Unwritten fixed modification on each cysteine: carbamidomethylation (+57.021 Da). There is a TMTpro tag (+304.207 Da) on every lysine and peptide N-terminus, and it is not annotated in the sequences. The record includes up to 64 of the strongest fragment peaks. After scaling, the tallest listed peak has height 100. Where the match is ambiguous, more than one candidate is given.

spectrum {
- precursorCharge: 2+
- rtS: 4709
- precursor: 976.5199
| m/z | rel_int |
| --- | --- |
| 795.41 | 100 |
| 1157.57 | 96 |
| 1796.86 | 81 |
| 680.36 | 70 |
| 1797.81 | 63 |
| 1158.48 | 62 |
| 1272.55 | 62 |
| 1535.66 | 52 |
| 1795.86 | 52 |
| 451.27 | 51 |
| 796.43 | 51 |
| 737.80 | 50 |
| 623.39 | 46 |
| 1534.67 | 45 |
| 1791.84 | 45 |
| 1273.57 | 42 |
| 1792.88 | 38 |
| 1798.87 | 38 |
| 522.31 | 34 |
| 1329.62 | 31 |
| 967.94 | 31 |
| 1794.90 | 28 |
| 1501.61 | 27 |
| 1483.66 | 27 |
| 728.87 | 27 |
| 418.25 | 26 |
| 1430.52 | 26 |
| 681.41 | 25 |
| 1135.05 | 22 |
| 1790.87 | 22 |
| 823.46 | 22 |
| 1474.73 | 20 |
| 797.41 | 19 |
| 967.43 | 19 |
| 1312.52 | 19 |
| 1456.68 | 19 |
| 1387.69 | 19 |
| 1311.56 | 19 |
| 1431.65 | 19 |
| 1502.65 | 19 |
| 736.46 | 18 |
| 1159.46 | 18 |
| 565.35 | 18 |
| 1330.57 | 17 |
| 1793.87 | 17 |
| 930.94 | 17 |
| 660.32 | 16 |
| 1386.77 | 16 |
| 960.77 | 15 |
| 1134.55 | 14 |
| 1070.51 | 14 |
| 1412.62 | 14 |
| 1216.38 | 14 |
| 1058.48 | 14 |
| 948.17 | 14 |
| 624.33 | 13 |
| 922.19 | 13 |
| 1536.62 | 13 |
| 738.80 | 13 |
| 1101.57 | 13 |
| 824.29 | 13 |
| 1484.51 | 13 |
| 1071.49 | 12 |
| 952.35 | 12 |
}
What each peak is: 451.27 is y1; 522.31 is y2; 623.39 is y3; 736.46 is y4; 823.46 is y5; 1070.51 is y7; 1157.57 is y8; 1272.55 is y9; 1387.69 is y10; 1534.67 is y11; 418.25 is b1; 565.35 is b2; 680.36 is b3; 795.41 is b4; 1216.38 is b8; 1329.62 is b9; 1430.52 is b10; 1501.61 is b11; 1311.56 is b9-H2O; 1412.62 is b10-H2O; 1483.66 is b11-H2O; 967.94 is precursor-H2O 2+; 624.33 is y3 iso1; 681.41 is b3 iso1; 796.43 is b4 iso1; 824.29 is y5 iso1; 1071.49 is y7 iso1; 1158.48 is y8 iso1; 1273.57 is y9 iso1; 1330.57 is b9 iso1; 1431.65 is b10 iso1; 1484.51 is b11-H2O iso1; 1502.65 is b11 iso1; 1535.66 is y11 iso1
Best hit: IFDDSSCSLTAK - secure, 99%
Modified residues: only the fixed ones; Elemental formula: C72[13C]14H140N16[15N]4O28S; Matched intensity: 60%; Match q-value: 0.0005; Source protein: Choline transporter-like protein (SLC44A2, F6RT54); Position in protein: 395-406; Precursor neutral mass: 1951.025 Da; Residues whose order the peaks leave open: S6-C7

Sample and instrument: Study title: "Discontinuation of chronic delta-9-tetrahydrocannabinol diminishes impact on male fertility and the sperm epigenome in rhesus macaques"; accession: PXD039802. Derived from Macaca mulatta. Sample conditions: run type: fraction series; material: seminal fluid; mixed conditions: pre-THC, moderate THC, heavy THC and post-discontinuation samples plus pooled reference. Cleavage enzyme: trypsin. Source instrument: Orbitrap Fusion. Low-resolution MS/MS; allow 0.5 m/z on fragment masses.